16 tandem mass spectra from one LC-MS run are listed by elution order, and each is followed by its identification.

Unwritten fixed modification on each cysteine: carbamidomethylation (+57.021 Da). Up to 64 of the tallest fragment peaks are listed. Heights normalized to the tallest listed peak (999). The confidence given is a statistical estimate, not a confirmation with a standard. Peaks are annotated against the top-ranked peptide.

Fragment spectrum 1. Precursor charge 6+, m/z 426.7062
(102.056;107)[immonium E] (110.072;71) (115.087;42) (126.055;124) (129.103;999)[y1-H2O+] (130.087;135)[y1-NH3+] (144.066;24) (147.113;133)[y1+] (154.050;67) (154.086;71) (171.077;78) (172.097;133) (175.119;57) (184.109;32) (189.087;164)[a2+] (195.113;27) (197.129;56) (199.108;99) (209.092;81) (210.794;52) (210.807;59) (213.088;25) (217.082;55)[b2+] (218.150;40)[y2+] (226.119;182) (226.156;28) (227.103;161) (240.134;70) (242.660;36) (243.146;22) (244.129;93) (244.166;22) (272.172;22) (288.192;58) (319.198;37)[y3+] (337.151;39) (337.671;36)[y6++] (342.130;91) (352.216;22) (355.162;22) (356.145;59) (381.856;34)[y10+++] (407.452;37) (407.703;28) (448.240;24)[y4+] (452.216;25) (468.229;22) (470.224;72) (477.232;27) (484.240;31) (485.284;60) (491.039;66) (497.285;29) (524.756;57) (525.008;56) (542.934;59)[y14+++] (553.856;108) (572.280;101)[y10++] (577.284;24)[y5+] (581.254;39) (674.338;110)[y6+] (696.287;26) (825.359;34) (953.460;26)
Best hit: SEDKPEDKPEEKPEDKPEETAK
Probability: 90%

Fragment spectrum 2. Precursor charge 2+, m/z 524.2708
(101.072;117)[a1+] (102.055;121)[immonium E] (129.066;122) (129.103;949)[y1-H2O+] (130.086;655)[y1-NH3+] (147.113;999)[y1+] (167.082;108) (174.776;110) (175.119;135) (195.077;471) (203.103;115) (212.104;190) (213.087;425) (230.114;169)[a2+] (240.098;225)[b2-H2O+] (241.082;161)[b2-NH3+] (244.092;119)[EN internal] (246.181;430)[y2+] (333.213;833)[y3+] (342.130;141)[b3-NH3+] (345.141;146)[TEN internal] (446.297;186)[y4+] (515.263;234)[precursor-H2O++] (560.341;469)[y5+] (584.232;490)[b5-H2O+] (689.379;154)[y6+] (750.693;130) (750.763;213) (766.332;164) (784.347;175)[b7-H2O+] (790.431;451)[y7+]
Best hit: QETENISVK
Probability: 99%

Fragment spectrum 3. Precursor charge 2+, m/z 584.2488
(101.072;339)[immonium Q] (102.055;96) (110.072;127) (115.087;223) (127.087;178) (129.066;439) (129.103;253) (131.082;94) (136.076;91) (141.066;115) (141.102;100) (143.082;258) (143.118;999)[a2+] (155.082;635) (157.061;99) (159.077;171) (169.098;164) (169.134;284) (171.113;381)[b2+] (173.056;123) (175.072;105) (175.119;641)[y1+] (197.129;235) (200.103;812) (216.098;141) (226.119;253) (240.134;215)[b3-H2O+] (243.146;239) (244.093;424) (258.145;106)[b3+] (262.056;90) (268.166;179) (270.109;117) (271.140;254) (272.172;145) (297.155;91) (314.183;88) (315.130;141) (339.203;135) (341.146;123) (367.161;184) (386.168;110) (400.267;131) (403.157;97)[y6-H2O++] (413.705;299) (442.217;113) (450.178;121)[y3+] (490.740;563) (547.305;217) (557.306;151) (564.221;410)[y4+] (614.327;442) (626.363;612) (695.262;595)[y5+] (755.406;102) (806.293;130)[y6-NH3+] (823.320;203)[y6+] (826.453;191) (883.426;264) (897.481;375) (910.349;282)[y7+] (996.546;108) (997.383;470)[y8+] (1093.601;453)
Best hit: GLSSQMNCDR
Probability: 99%

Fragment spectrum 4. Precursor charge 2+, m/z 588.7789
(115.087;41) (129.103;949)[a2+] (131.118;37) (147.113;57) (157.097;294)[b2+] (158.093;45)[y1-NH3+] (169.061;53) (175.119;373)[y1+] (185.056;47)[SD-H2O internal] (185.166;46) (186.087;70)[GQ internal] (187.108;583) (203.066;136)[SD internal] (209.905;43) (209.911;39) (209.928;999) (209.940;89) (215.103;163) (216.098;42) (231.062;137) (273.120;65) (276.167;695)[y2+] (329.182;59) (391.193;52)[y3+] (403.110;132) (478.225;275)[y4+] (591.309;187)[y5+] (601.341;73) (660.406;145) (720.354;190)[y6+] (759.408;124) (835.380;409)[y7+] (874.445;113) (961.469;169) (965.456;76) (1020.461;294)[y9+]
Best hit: GVGQDELSDTR
Probability: 99%

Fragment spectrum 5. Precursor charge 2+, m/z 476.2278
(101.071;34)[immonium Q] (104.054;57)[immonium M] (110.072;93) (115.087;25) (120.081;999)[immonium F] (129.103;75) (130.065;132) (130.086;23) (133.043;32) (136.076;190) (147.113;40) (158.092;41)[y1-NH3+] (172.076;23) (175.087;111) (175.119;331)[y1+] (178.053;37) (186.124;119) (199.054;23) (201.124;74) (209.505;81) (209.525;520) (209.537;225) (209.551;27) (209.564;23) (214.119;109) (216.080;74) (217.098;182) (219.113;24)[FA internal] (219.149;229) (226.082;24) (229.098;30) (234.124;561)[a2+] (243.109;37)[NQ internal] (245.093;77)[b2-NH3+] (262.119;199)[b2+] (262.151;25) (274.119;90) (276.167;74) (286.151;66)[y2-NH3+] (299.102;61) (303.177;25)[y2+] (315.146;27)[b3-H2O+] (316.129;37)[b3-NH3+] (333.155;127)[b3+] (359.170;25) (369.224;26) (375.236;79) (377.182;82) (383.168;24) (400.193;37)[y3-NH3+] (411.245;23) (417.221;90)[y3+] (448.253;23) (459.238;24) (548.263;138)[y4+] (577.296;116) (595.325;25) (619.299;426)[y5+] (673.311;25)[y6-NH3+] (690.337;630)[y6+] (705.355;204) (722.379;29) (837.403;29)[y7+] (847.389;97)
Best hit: NFAAMNQR
Probability: 99%

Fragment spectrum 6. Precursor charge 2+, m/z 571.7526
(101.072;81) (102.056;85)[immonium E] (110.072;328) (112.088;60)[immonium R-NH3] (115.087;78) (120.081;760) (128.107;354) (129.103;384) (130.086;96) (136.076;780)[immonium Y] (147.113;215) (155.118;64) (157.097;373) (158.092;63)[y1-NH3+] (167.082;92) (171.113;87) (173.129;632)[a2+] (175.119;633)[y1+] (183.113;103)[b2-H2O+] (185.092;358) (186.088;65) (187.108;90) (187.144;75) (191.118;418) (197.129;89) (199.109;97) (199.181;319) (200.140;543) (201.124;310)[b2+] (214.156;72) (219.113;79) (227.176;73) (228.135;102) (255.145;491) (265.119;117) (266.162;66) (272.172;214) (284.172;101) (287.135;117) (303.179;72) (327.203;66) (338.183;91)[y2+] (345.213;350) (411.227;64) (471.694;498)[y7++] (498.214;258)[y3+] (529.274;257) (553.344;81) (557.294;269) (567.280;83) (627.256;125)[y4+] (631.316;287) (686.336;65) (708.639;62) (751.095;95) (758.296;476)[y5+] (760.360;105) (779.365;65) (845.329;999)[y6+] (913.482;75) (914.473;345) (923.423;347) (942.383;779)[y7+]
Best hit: VTPSMECYR
Probability: 99%

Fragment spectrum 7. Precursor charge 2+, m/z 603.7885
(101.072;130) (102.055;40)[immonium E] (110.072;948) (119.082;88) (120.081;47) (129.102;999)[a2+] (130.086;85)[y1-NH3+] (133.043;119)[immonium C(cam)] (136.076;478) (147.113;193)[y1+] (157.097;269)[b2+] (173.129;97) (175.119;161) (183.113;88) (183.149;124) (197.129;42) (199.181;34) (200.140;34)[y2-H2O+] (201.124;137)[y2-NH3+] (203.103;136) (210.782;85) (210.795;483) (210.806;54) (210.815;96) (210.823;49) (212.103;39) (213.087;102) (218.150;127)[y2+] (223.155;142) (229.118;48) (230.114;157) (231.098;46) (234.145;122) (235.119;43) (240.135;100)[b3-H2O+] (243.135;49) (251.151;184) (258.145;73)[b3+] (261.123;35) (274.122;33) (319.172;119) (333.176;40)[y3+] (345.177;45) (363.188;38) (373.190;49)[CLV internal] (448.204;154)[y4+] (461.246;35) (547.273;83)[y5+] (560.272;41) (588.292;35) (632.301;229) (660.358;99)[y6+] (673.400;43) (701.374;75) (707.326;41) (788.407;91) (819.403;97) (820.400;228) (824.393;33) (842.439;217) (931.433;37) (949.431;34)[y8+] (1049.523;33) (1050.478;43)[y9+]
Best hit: GVTECLVDDAK
Probability: 99%

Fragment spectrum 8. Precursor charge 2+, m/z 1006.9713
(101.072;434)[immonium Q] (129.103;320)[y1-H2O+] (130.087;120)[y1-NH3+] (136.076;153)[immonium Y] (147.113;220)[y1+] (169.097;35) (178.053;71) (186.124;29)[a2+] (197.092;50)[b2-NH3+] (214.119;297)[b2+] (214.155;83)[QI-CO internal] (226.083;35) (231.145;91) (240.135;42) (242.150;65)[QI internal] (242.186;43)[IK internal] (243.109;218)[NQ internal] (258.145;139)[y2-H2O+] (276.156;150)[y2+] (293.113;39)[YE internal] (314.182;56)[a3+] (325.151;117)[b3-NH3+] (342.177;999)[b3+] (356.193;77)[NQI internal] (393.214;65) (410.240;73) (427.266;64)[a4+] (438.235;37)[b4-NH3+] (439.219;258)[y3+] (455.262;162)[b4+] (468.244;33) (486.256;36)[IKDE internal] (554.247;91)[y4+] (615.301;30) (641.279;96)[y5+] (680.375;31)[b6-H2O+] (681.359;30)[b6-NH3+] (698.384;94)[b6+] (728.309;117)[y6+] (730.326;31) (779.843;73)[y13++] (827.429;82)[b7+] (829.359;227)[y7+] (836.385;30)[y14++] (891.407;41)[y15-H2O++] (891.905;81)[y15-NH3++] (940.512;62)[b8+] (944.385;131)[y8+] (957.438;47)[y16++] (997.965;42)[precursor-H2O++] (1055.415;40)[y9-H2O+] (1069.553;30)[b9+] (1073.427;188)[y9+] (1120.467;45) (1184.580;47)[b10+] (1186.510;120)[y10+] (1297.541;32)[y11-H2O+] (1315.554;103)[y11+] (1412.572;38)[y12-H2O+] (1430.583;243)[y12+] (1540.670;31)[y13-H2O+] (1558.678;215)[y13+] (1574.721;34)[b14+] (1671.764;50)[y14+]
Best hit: VNQIKDEIEDTSSDYEK
Probability: 99%

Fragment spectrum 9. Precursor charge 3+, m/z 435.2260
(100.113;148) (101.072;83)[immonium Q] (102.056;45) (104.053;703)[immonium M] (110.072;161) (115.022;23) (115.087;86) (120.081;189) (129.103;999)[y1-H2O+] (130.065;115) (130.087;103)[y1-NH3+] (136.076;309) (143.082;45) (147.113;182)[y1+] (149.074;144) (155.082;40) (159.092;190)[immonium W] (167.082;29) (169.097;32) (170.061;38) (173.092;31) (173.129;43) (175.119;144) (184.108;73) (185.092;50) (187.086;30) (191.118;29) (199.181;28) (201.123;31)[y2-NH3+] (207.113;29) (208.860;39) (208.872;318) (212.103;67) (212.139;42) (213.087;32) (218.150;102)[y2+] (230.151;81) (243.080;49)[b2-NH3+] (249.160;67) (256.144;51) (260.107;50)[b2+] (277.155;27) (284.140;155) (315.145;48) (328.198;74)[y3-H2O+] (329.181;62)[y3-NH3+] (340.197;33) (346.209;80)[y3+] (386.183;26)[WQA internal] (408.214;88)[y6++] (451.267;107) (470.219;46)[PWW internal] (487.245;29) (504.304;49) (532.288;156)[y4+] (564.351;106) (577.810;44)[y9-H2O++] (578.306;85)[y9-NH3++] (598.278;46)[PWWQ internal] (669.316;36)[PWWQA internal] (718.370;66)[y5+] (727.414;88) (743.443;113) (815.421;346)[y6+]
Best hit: MQTKPWWQAK
Probability: 99%

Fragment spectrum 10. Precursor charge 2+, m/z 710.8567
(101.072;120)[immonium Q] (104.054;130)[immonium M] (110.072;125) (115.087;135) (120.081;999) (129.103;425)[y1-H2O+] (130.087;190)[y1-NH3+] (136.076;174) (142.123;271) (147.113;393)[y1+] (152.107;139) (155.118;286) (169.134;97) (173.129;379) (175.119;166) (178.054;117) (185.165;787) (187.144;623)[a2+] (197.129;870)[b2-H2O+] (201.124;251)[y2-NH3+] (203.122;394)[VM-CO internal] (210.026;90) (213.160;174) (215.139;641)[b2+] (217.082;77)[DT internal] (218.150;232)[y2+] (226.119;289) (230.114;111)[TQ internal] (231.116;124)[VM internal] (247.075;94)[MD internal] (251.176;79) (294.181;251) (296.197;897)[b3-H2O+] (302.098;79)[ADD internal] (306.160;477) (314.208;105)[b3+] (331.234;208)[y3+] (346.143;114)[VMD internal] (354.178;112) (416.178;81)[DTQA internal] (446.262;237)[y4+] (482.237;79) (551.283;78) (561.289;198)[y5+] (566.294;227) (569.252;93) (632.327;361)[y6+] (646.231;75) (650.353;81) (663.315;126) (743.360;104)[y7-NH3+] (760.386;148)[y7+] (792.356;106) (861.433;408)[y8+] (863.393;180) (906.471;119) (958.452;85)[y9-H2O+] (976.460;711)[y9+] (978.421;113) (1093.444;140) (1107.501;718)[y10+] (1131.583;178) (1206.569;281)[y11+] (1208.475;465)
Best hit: LTVMDTQADDLAK
Probability: 99%

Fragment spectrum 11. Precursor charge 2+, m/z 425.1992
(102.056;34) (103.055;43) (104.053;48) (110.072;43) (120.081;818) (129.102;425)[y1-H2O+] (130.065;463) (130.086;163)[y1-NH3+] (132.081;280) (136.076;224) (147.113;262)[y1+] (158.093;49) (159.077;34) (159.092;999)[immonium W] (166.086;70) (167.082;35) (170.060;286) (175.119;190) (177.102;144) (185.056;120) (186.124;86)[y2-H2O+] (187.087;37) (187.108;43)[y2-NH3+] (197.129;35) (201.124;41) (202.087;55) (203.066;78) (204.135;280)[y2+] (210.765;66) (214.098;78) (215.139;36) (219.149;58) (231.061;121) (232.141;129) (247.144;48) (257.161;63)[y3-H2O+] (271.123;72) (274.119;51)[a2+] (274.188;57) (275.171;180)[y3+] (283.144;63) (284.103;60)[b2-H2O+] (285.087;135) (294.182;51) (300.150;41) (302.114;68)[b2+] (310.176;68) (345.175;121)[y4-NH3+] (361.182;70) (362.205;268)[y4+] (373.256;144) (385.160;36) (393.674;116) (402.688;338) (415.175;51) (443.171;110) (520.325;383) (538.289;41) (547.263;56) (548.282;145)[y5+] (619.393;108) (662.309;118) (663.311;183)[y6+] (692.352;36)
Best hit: WDWSAGK
Probability: 99%

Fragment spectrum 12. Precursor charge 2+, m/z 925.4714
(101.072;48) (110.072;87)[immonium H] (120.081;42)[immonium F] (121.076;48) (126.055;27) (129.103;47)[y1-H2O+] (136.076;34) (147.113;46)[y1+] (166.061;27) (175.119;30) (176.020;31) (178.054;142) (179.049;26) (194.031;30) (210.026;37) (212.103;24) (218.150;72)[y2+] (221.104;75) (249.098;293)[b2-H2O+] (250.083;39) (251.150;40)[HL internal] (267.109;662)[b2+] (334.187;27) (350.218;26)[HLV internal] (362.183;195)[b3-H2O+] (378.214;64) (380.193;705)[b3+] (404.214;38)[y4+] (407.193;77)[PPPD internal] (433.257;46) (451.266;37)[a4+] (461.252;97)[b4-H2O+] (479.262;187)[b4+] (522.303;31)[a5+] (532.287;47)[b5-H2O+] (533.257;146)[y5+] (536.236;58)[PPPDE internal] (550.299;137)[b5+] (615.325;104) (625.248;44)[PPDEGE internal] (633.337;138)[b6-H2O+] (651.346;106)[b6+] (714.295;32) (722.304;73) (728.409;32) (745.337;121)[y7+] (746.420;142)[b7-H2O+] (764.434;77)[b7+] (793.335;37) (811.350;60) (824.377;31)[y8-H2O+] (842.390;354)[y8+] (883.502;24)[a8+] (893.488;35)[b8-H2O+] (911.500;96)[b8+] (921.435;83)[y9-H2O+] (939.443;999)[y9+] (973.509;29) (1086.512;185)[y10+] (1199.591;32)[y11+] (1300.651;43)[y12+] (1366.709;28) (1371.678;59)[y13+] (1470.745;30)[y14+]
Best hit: EHLVATLFPPPDEGEAK
Probability: 99%

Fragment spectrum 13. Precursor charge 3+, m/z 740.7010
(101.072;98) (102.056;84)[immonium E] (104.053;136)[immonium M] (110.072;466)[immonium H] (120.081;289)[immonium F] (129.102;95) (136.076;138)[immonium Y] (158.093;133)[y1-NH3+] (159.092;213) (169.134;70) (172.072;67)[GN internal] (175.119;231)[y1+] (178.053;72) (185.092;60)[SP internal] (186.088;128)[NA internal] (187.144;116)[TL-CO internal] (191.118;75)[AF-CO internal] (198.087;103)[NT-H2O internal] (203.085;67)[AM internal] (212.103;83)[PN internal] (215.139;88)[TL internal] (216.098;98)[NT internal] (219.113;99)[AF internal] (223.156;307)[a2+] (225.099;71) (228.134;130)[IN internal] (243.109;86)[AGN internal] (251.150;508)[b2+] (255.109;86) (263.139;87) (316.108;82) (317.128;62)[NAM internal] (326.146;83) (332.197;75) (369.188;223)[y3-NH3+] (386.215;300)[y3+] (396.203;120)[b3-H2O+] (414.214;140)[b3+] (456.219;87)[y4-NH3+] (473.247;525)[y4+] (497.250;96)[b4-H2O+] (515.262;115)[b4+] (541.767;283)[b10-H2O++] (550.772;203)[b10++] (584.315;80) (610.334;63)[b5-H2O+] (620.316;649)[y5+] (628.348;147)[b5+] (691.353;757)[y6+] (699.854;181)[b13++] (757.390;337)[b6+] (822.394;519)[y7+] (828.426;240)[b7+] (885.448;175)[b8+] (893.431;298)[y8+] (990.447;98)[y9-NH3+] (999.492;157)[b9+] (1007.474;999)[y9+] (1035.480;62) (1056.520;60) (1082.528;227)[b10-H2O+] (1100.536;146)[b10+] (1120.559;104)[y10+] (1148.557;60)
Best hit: HLYTLEAGNTINAMAFSPNR
Probability: 99%

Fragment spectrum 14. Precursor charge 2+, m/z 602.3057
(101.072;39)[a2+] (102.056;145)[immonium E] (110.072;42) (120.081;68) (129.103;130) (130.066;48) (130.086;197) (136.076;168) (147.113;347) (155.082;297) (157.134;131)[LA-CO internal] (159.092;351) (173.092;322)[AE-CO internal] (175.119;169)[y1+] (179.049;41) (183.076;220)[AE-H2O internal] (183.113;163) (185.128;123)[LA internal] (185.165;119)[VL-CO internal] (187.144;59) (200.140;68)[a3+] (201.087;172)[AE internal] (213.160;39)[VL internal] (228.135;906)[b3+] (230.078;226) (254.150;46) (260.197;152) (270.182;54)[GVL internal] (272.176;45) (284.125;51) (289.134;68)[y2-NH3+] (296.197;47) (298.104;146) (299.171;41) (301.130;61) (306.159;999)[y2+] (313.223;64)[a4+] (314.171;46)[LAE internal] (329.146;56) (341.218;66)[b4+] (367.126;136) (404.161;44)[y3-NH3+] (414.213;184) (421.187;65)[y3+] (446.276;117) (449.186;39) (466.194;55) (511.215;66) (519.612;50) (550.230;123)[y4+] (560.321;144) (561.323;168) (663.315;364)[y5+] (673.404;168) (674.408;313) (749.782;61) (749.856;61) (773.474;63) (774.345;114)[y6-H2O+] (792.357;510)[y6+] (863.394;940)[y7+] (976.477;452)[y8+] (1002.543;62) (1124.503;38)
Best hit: AGVLAELEDMR
Probability: 99%

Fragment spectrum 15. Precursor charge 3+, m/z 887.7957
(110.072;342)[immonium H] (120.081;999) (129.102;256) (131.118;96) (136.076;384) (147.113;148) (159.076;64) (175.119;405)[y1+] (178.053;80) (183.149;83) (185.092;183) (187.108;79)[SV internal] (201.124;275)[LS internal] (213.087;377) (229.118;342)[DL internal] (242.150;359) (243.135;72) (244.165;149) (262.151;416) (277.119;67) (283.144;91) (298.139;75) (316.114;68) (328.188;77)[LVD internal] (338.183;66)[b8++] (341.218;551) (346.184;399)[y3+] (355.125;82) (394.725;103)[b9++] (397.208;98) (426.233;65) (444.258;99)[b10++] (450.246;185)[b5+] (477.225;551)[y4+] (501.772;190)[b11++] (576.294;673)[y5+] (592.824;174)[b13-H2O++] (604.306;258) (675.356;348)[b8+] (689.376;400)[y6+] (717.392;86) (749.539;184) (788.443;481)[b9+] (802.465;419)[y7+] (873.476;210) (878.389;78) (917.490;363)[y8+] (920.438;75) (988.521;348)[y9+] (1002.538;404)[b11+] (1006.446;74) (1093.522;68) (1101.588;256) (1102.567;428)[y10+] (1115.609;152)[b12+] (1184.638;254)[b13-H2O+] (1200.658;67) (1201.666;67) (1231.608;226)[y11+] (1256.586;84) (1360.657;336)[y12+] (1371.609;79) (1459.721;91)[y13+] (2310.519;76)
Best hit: IAHGAGPALVDLSVEENADLIVMGNR
Probability: 99%

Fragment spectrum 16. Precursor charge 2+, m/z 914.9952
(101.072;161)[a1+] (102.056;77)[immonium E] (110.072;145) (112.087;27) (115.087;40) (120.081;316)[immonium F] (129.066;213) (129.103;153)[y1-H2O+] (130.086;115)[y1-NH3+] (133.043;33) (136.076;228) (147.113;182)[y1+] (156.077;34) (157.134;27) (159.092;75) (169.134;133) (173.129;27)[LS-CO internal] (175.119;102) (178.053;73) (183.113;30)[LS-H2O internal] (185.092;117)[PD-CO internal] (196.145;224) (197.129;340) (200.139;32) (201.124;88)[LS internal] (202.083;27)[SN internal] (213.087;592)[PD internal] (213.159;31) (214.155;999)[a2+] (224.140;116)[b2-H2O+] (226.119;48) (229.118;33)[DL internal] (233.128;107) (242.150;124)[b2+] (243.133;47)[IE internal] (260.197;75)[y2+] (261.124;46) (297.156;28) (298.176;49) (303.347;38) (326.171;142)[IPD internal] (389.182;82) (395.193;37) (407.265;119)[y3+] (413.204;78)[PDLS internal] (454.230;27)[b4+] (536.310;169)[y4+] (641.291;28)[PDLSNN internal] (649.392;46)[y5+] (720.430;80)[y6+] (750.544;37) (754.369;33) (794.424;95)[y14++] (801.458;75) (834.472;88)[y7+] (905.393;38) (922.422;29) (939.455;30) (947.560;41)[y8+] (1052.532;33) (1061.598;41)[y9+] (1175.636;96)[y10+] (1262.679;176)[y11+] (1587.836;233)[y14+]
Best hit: QIPDLSNNLNAIEFLK
Probability: 99%

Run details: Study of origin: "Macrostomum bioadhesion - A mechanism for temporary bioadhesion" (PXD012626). Organism of origin: Macrostomum lignano. Sample conditions: strain: DV1; material: tail tissue; extract: deglycosylated. For digestion, trypsin was used. Fragment spectra were generated by HCD and measured on Q Exactive.